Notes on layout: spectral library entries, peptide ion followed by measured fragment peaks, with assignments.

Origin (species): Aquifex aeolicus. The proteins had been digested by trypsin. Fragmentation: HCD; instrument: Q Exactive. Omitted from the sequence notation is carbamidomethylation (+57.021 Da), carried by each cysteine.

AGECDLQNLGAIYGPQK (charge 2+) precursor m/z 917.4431
187.072;0.053 (GE internal)|226.118;0.091 (PQ internal)|242.150;0.048 (LQ internal)|258.108;0.118 (b3)|275.136;0.063|276.065;0.202 (CD internal)|283.142;0.036 (GPQ internal)|290.079;0.072 (EC internal)
347.102;0.118 (GEC internal)|356.195;0.054 (LQN internal)|372.224;0.330 (y3)|387.095;0.069 (ECD-H2O internal)|389.149;0.082 (CDL internal)|405.107;0.043 (ECD internal)|418.140;0.083 (b4)|424.147;0.083
429.245;0.786 (y4)|442.157;0.062|446.204;0.058 (YGPQ internal)|462.129;0.067 (GECD internal)|486.211;0.036|487.161;0.056|515.158;0.140 (b5-H2O)|517.207;0.049 (CDLQ internal)
533.168;0.241 (b5)|575.206;0.060|592.309;0.777 (y5)|600.243;0.079|614.851;0.036|618.256;0.103 (a6)|628.239;0.095 (b6-H2O)|646.249;0.191 (b6)
663.274;0.056|705.392;0.290 (y6)|727.312;0.037|756.309;0.036|774.305;0.127 (b7)|776.432;0.183 (y7)|833.451;1.000 (y8)|853.321;0.044
871.329;0.122 (b8-NH3)|888.358;0.064 (b8)|900.428;0.035|908.934;0.042 (prec-NH3^2+)|912.963;0.052|930.397;0.037|946.535;0.396 (y9)|983.423;0.057 (b9-H2O)
984.421;0.085|1001.436;0.099 (b9)|1041.440;0.076|1043.542;0.050 (y10-NH3)|1060.577;0.660 (y10)|1060.787;0.046|1112.471;0.043 (b11-NH3)|1129.493;0.046 (b11)
1171.610;0.261 (y11-NH3)|1188.636;0.516 (y11)|1227.674;0.100|1242.574;0.040 (b12)|1301.721;0.217 (y12)|1399.723;0.044 (y13-NH3)|1416.747;0.240 (y13)|1576.772;0.050 (y14)
Probability correct: 0.99

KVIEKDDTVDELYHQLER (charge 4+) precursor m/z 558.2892
157.097;0.151|169.134;0.600|173.128;0.158|175.120;0.360 (y1)|183.149;0.462|185.165;0.435|197.128;0.421|201.123;0.193
211.143;0.241 (b2-NH3)|213.159;0.223|215.139;0.239|229.118;0.121|240.133;0.186|243.133;0.158|245.077;0.195|260.197;0.331
304.161;0.123 (y2)|341.684;0.433 (y5^2+)|344.144;0.116 (VDE internal)|387.153;0.115|417.244;0.325 (y3)|421.733;0.725|479.758;0.163 (y7^2+)|500.787;0.118
544.283;0.352 (y8^2+)|545.305;0.722 (y4)|547.271;0.316|549.774;0.195|554.034;0.365 (prec-NH3^4+)|554.282;0.476 (prec-NH3^4+ iso1)|583.273;0.292|587.620;0.283 (y14^3+)
601.281;0.153|601.794;0.711 (y9^2+)|624.631;0.338|628.322;0.118|645.331;0.157|646.342;0.848|651.326;0.296 (y10^2+)|668.331;0.384 (y16^3+)
668.664;0.526 (y16^3+ iso1)|682.363;0.805 (y5)|701.348;0.530 (y17^3+)|705.339;0.119|719.335;0.719|732.353;0.216|745.410;0.292|757.390;0.118
759.365;0.205 (y12^2+)|775.400;0.278|804.419;0.213|816.878;0.314 (y13^2+)|832.417;0.643|834.411;0.114 (b14-H2O^2+)|842.462;1.000|845.427;0.526 (y6)
880.927;0.331 (y14^2+)|888.432;0.147|936.439;0.128 (y15-H2O^2+)|945.443;0.156 (y15^2+)|945.952;0.209 (y15^2+ iso1)|958.503;0.122 (y7)|1045.466;0.132|1202.581;0.193 (y9)
Probability correct: 0.99

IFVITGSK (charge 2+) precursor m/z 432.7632
157.097;0.023|157.134;0.025|173.129;0.167|174.087;0.048|175.119;0.062|185.165;0.099 (VI-CO internal)|201.124;0.043|208.953;0.124
210.950;0.154|213.160;0.088 (VI internal)|215.139;0.032 (IT internal)|216.135;0.025 (y2-H2O)|219.149;0.097 (FV-CO internal)|233.165;0.744 (a2)|234.144;0.080 (y2)|247.143;0.072 (FV internal)
258.145;0.026|261.159;0.339 (b2)|276.156;0.028|291.166;0.194 (y3)|296.133;0.037|313.177;0.041|320.919;0.047|322.919;0.035
344.976;0.080|345.975;0.071|349.208;0.024|356.146;0.032|360.030;0.028|360.228;0.040 (b3)|361.026;0.062|362.027;0.137
363.023;0.041|374.204;0.037 (y4-H2O)|392.163;0.026|392.214;0.511 (y4)|400.741;0.032|415.037;0.101|417.036;0.032|436.741;0.048
443.203;0.039|458.257;0.057|461.275;0.028 (FVIT internal)|462.290;0.050|487.288;0.026 (y5-H2O)|493.775;0.037|505.298;0.382 (y5)|514.264;0.026
540.258;0.029|542.815;0.025|543.309;0.070|575.375;0.063|586.358;0.050 (y6-H2O)|587.352;0.029|604.266;0.025|604.366;1.000 (y6)
646.376;0.029|662.362;0.032|726.361;0.026|733.430;0.023 (y7-H2O)|751.434;0.546 (y7)|775.424;0.064|779.461;0.026|862.482;0.031
Probability correct: 0.99